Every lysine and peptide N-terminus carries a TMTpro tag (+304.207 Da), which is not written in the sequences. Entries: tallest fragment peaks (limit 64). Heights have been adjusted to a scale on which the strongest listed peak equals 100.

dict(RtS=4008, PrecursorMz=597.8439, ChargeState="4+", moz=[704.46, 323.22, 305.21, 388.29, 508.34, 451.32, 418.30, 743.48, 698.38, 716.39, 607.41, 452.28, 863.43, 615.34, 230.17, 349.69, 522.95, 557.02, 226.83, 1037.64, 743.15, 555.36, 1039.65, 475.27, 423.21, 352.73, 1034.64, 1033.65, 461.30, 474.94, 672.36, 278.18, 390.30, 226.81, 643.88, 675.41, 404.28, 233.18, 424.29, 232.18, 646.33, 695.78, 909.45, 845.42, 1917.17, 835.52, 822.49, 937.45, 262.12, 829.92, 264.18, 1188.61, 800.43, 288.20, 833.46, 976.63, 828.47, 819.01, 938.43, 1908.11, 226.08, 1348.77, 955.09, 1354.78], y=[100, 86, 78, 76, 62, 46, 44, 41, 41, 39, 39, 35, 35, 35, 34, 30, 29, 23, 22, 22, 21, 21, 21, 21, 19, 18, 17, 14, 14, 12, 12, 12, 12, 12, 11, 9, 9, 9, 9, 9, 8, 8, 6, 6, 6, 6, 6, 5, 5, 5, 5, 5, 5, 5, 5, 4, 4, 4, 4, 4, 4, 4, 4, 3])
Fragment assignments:
451.32	y1 +K
508.34	y2 +G
607.41	y3 +V
704.46	y4 +P
352.73	y4²⁺
452.28	b1 +F
615.34	b2 +Y
716.39	b3 +T
863.43	b4 +M[+15.9949]
828.47	y9-NH3²⁺
698.38	b3-H2O
845.42	b4-H2O
424.29	a1
675.41	int NQK
305.21	whole tag
Suggested sequence: FYTM[+15.9949]FNQKPVGK, very strong, 99%
Calculated mass: 2387.3493 Da
Bonds covered: 8 of 11
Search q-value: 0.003
Protein: NADH dehydrogenase I chain E (nuoE, Q6MIR6)
Protein positions: 68-79
Organism: Bdellovibrio bacteriovorus
Observed mass: 2387.346 Da

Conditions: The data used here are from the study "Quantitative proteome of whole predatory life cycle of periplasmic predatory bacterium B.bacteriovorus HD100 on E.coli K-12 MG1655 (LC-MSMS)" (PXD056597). The analysed material came from Bdellovibrio bacteriovorus HD100. Sample details: strain: HD100 and K-12 MG1655; material: cell pellet; genotype: wild type; medium: Ca/HEPES buffer. Digestion of the proteins employed trypsin. Instrument for these spectra: Orbitrap Fusion Lumos.